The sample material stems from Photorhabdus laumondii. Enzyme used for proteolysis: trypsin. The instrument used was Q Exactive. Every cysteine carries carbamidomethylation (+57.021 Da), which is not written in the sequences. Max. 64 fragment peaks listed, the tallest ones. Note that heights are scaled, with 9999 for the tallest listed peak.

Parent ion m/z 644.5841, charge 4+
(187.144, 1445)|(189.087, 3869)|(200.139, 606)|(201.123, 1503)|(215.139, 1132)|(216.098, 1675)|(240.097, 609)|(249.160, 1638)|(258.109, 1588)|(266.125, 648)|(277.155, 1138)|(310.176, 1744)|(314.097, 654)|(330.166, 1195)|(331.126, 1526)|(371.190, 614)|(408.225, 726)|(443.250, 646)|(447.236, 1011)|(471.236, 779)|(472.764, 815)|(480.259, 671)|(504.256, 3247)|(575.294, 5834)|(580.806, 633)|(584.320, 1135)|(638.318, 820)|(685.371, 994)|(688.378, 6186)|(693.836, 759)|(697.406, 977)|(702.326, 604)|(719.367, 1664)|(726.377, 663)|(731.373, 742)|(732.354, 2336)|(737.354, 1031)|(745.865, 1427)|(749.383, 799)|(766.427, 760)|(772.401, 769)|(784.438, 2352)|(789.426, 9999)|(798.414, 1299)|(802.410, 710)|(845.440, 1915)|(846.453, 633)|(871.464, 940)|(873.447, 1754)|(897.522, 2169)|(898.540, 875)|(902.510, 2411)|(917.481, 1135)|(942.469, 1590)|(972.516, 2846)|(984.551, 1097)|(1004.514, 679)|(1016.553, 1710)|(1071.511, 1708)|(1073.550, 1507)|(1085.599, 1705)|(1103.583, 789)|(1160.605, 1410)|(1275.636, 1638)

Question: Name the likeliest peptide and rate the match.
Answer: TSSLISHFVISQDGSNLTLAGHYK
Match probability: 0.99

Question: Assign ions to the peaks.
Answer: 189.087: b2, 201.123: int(SL), 216.098: int(SQ), 258.109: b3-H2O, 266.125: int(AGH), 310.176: y2, 331.126: int(SQD), 371.190: b4-H2O, 443.250: y8-NH3++, 447.236: y3, 471.236: int(SHFV), 504.256: y4, 575.294: y5, 580.806: y11++, 638.318: y12++, 688.378: y6, 693.836: y13-NH3++, 726.377: b7, 737.354: y14-NH3++, 745.865: y14++, 772.401: y7-NH3, 789.426: y7, 802.410: y15++, 873.447: b8, 902.510: y8, 972.516: b9, 1016.553: y9, 1085.599: b10, 1103.583: y10, 1160.605: y11, 1275.636: y12
Probable co-eluting peptide: LTDLLDEAIER (2+, m/z 644.34): 215.139: b2, 330.166: b3, 732.354: y6, 845.440: y7, 1073.550: y9